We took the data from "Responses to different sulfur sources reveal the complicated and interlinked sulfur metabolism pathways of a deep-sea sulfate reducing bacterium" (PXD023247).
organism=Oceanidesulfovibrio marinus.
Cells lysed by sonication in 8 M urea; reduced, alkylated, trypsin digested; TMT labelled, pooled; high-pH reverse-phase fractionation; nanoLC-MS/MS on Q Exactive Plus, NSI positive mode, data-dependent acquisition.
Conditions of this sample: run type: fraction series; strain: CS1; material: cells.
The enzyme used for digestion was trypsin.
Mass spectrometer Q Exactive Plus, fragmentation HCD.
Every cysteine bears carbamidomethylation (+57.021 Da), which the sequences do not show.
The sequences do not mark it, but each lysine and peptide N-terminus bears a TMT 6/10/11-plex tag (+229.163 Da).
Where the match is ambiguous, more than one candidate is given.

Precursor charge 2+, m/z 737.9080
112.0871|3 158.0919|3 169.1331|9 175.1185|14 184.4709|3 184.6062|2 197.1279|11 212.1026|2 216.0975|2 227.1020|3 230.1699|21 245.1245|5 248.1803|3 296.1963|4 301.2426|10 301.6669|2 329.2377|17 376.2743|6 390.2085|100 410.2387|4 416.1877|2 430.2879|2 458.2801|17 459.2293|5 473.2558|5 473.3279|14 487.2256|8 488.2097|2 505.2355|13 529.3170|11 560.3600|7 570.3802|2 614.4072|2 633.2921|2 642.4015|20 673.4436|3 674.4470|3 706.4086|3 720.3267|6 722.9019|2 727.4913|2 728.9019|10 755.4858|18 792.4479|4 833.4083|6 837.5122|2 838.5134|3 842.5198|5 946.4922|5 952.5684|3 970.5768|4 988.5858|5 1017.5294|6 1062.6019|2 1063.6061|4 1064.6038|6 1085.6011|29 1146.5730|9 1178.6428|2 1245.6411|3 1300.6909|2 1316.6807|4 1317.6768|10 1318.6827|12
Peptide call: VEALISQDGASR, probability 99%
Modified residues: only the fixed ones | Formula: C59[13C]4H108N17[15N]O22 | Mass error: +1.7 ppm | Backbone bonds with an ion: 9 of 11 | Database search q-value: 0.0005 | Measured neutral mass: 1473.801 Da
Fragment ions: 390.21 y4 | 1085.60 b8 | 230.17 tag ion | 642.40 b4 | 755.49 b5 | 329.24 b1 | 458.28 b2 | 175.12 y1 | 505.24 y5 | 529.32 b3 | 728.90 precursor-H2O²⁺ | 301.24 a1 | 1146.57 y11 | 487.23 y5-H2O | 720.33 y7 | 1017.53 y10 | 833.41 y8 | 842.52 b6 | 245.12 y2-NH3 | 946.49 y9 | 970.58 b7 | 952.57 b7-H2O | 112.09 imm R-NH3 | 158.09 y1-NH3 | 488.21 y5-NH3 | 1300.69 b11 | 633.29 y6 | 727.49 a5 | 430.29 a2 | 614.41 a4 | 216.10 internal SQ